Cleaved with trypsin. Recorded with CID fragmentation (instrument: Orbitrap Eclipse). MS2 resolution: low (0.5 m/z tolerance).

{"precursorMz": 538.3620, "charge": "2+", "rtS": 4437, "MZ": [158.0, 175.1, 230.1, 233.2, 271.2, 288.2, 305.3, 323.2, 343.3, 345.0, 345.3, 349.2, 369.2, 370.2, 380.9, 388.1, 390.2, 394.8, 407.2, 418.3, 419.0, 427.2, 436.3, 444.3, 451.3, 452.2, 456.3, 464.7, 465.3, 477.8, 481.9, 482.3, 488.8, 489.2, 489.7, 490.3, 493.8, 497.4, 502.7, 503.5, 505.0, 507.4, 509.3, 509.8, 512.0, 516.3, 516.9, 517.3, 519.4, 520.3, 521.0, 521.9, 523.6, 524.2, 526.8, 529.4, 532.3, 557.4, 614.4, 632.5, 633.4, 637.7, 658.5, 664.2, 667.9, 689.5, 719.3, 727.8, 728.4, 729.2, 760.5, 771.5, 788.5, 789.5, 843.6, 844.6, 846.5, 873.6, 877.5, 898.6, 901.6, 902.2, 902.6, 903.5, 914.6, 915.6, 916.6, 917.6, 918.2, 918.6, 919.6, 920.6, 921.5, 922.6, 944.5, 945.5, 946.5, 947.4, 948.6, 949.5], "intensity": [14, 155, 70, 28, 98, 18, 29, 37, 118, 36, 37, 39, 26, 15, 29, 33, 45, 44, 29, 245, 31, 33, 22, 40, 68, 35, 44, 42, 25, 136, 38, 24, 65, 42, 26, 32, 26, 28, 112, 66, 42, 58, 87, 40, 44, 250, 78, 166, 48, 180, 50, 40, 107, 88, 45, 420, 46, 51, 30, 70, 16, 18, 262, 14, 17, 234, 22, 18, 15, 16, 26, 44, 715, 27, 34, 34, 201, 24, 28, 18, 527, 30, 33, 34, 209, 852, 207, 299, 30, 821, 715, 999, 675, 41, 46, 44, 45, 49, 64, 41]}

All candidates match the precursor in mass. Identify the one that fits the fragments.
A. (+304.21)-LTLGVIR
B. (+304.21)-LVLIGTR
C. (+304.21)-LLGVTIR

Answer: A
For the b and y ions, the match counts are 11 for A, 5 for B and 7 for C.

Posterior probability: 98%
Interpreted peaks: 788.5 -> b5, 901.6 -> b6, 529.4 -> parent-H2O 2+, 658.5 -> y6, 418.3 -> b1, 689.5 -> b4, 175.1 -> y1, 271.2 -> y2-NH3, 632.5 -> b3, 557.4 -> y5, 519.4 -> b2, 390.2 -> a1, 444.3 -> y4, 614.4 -> b3-H2O, 789.5 -> b5 iso1, 873.6 -> a6, 288.2 -> y2, 633.4 -> b3 iso1